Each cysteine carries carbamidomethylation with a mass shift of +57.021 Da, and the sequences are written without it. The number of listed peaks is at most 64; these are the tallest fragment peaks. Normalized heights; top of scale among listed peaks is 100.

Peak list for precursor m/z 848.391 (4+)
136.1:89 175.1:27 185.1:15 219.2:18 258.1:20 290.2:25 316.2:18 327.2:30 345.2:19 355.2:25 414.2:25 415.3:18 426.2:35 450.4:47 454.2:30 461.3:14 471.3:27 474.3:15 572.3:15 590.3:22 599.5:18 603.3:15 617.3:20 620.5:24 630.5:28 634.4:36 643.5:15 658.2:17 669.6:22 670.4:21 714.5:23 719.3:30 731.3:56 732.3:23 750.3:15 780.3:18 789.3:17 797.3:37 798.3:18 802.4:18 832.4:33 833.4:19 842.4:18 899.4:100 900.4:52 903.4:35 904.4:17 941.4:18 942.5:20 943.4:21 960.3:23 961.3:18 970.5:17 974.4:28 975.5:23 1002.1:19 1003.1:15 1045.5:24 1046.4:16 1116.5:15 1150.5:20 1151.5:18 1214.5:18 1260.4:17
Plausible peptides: {"QENVYYYITTLNENYHMPAM[+15.9949]PAGAEEGIR": "likely", "QENVYYYITTLNENYHM[+15.9949]PAMPAGAEEGIR": "long shot"}
The site of the modification is ambiguous.
Assignments for the leading candidate:
136.1 89 imm. Y
175.1 27 y1
185.1 15 ?
219.2 18 ?
258.1 20 b2
290.2 25 ?
316.2 18 ?
327.2 30 y3-H2O
345.2 19 y3
355.2 25 ?
414.2 25 ?
415.3 18 ?
426.2 35 ?
450.4 47 y9++
454.2 30 ?
461.3 14 ?
471.3 27 b4
474.3 15 y4
572.3 15 ?
590.3 22 ?
599.5 18 ?
603.3 15 y5
617.3 20 ?
620.5 24 ?
630.5 28 y17+++
634.4 36 b5
643.5 15 ?
658.2 17 ?
669.6 22 ?
670.4 21 ?
714.5 23 ?
719.3 30 ?
731.3 56 y7
732.3 23 y7 13C
750.3 15 ?
780.3 18 b6-NH3
789.3 17 ?
797.3 37 b6
798.3 18 b6 13C
802.4 18 y8
832.4 33 ?
833.4 19 ?
842.4 18 ?
899.4 100 y9
900.4 52 y9 13C
903.4 35 ?
904.4 17 ?
941.4 18 ?
942.5 20 b7-H2O
943.4 21 ?
960.3 23 b7
961.3 18 ?
970.5 17 ?
974.4 28 y25+++
975.5 23 ?
1002.1 19 y18++
1003.1 15 ?
1045.5 24 a8 or y27+++
1046.4 16 y10
1116.5 15 ?
1150.5 20 y21-H2O++
1151.5 18 ?
1214.5 18 y12
1260.4 17 ?

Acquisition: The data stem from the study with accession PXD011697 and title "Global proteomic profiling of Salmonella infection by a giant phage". The sample derives from Salmonella phage SPN3US. Sample details: material: cells; medium: M9CA medium with glucose. Protease for the digest: trypsin. Tandem mass spectra were obtained on Orbitrap Fusion Lumos. Fragments were measured at unit resolution, so match them within 0.5 m/z.